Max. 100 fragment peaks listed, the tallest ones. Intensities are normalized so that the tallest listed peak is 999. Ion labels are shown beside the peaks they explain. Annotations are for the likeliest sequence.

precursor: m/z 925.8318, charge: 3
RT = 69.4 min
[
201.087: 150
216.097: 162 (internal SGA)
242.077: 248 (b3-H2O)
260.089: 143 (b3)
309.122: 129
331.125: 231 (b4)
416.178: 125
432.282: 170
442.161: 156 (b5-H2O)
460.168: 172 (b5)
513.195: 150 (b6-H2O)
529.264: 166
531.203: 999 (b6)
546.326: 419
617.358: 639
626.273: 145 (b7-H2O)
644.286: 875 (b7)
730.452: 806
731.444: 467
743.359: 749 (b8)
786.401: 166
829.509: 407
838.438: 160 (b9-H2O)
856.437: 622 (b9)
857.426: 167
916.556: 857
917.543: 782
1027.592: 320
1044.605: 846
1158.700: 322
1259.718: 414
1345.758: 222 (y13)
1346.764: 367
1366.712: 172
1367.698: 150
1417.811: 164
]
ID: DSGAEAIVILENFATTLQAVIANTSVK
Confidence: fairly confident, 90%
Formula: C122H203N31O42; Mass error: +1.2 ppm; Intensity explained: 38%; Bonds covered: 8 of 26; Precursor neutral mass: 2774.474 Da

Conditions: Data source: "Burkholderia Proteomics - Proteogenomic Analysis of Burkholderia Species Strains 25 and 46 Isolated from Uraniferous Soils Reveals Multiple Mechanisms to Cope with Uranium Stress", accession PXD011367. Sample: Burkholderia sp. H5.7(2011). Experimental condition: strain: SRS-46; genome: SAMN08567954; material: cells; treatment: untreated (no uranium); dose: 0 µM uranium; time: 1 day; medium: 4 M medium with 0.04% yeast extract. Proteins were cut into peptides with trypsin. Spectrometer: Q Exactive.